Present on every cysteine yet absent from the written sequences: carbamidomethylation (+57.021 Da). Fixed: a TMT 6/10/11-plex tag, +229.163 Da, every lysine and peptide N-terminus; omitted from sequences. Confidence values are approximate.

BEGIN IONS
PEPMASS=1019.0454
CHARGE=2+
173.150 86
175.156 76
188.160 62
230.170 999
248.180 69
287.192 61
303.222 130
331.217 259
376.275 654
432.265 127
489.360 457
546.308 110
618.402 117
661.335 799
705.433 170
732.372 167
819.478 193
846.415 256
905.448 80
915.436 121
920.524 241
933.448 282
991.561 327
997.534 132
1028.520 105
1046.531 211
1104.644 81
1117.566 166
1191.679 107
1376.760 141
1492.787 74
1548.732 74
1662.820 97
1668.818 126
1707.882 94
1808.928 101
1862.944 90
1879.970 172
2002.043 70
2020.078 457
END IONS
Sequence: TTNDANSIATNSELK [99%]
Modified residues: only the fixed ones
Molecular formula: C79[13C]8H147N21[15N]2O32
Theoretical neutral mass: 2036.0792 Da
Share of listed intensity explained: 78%
Cleavages seen: 14 of 14
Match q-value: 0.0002
Protein: Clumping factor B (clfB, Q99R07)
Protein's organism: Staphylococcus aureus
Observed mass: 2036.076 Da
Order not fixed by the main ion series: none
Matched peaks:
mz,ion
230.170,intact tag
303.222,a1
331.217,b1
376.275,y1
432.265,b2
489.360,y2
546.308,b3
618.402,y3
661.335,b4
705.433,y4
732.372,b5
819.478,y5
846.415,b6
905.448,a7
915.436,b7-H2O
920.524,y6
933.448,b7
991.561,y7
1028.520,b8-H2O
1046.531,b8
1104.644,y8
1117.566,b9
1191.679,y9
1376.760,y11
1548.732,b13

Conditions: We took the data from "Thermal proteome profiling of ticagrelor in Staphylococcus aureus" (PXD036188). Sampled organism(s): Staphylococcus aureus. Experimental condition: tmt mix: ticagrelor doses and temperatures (2D thermal proteome profiling). Protease: trypsin. The data come from Q Exactive.